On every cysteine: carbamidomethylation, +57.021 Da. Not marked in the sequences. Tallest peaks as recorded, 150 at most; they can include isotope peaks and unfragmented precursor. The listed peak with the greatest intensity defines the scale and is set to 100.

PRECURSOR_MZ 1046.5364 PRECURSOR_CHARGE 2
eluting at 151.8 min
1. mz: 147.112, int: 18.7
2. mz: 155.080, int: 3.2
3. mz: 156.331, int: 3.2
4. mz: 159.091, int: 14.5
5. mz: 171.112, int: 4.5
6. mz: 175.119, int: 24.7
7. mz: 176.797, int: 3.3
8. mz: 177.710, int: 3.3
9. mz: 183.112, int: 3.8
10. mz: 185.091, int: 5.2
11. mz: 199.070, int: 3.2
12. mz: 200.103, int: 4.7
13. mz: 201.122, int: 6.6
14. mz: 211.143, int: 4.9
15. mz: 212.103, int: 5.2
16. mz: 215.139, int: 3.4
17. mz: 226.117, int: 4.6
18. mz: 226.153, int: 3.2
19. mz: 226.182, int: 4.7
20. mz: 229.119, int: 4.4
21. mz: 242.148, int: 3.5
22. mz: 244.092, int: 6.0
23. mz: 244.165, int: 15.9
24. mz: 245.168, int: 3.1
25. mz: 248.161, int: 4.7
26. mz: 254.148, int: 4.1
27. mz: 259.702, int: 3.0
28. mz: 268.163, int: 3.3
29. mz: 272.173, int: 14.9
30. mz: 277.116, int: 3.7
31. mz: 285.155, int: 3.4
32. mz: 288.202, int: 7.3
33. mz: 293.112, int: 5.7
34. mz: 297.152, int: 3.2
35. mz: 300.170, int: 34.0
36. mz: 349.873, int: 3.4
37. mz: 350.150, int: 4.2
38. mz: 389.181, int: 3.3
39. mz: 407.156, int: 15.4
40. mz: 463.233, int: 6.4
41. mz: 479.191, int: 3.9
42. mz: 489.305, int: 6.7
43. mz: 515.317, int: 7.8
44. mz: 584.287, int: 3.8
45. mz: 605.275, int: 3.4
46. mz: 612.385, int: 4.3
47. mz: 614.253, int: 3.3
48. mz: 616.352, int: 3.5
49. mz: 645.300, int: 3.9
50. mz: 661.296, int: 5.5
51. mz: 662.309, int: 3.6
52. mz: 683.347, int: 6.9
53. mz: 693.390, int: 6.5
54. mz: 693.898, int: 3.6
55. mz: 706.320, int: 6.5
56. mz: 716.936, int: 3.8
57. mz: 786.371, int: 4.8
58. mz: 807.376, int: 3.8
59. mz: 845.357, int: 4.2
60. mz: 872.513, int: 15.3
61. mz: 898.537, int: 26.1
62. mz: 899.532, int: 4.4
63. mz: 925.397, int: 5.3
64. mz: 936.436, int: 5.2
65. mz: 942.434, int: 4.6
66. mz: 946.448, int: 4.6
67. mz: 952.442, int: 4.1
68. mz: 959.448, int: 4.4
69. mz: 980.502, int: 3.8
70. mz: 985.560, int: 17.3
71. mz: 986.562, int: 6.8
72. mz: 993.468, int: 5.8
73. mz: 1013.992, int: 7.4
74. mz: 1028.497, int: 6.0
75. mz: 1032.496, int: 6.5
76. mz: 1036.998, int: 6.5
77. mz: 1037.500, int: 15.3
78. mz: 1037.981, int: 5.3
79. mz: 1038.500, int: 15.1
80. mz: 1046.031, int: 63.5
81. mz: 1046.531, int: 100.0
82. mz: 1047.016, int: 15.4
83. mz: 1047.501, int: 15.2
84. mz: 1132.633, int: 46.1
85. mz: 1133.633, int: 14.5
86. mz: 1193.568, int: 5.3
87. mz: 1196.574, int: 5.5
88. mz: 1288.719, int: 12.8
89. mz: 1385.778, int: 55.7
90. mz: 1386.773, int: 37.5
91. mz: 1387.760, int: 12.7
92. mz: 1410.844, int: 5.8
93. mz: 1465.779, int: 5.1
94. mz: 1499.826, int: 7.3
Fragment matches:
147.112,y1
489.305,y4
898.537,y8
985.560,y9
1132.633,y10
616.352,y11^2+
1288.719,y12
1385.778,y13
693.390,y13^2+
1499.826,y14
300.170,b2
463.233,b3
706.320,b5
959.448,b8
1193.568,b10
980.502,y17-H2O^2+
942.434,b8-NH3
272.173,a2
155.080,internal-PG
185.091,internal-SP
200.103,internal-AQ
212.103,internal-NP
215.139,internal-LT
242.148,internal-QL
244.092,internal-EN
254.148,internal-PGV
293.112,internal-YE
350.150,internal-WY
407.156,internal-YEN
479.191,internal-WYE
159.091,Imm-W
693.898,y13^2+ 13C
986.562,y9 13C
1133.633,y10 13C
1386.773,y13 13C
Hits:
1. LWYENPGVFSPAQLTQIK picked at isotope +1 (prob. 0.85)
2. other (prob. 0.15)
Mods: none | Elemental formula: C99H147N23O27 | Calculated mass: 2090.0837 Da | Explained intensity: 45% | Protein: Peroxidasin homolog (PXDN, Q92626) | Location: 1249-1266 | Organism: Homo sapiens | Precursor neutral mass: 2091.058 Da (M+1 peak) | Order not fixed by the main ion series: L1-W2, P11-L14, T15-I17

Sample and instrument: The sample was sourced from Homo sapiens. Experimental condition: material: colon mucosal biopsy (sigmoid colon); clinical group: healthy; treatment: formalin-fixed paraffin-embedded; time: 0 min before stabilization; method: label-free nanoLC-MS/MS, Q Exactive Plus, positive HCD. Digested with trypsin. Peptide fragmentation: HCD.